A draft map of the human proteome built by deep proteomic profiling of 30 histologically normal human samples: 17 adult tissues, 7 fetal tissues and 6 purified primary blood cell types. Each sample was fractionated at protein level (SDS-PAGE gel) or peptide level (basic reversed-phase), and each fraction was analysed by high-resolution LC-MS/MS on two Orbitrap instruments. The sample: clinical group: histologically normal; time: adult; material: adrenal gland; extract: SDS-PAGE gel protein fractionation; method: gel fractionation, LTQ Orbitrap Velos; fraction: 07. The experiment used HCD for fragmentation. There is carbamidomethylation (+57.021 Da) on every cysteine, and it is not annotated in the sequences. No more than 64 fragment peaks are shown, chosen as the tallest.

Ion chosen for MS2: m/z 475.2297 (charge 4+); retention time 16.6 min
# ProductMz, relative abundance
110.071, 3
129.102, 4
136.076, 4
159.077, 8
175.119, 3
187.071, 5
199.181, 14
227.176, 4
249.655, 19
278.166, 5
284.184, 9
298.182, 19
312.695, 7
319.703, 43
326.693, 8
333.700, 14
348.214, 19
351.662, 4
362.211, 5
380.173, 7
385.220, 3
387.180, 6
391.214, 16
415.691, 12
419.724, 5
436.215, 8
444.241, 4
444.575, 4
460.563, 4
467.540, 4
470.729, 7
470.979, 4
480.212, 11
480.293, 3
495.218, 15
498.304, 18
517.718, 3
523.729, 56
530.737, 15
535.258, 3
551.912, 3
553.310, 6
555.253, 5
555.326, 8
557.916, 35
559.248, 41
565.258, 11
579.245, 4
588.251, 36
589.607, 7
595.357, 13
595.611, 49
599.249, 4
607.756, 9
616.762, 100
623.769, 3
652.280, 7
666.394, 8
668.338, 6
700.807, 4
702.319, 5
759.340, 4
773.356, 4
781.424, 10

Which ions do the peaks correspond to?
759.340 → y7
380.173 → y7^2
415.691 → y8^2
480.212 → y9^2
523.729 → y10^2
559.248 → y11^2
616.762 → y12^2
652.280 → y13^2
700.807 → y14^2
467.540 → y14^3
557.916 → y16^3
595.611 → y17^3
227.176 → b2
498.304 → b4
249.655 → b4^2
595.357 → b5
298.182 → b5^2
666.394 → b6
333.700 → b6^2
781.424 → b7
391.214 → b7^2
607.756 → y12-H2O^2
480.293 → b4-H2O
199.181 → a2
470.729 → p-H2O^4
470.979 → p-NH3^4
159.077 → internal AS
187.071 → internal AD
385.220 → internal LRD
110.071 → H immonium

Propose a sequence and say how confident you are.
LLRDPADASEAHESSSRG - firm, 99%

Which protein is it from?
Secretogranin-1 (CHGB, P05060), residues 85 to 102.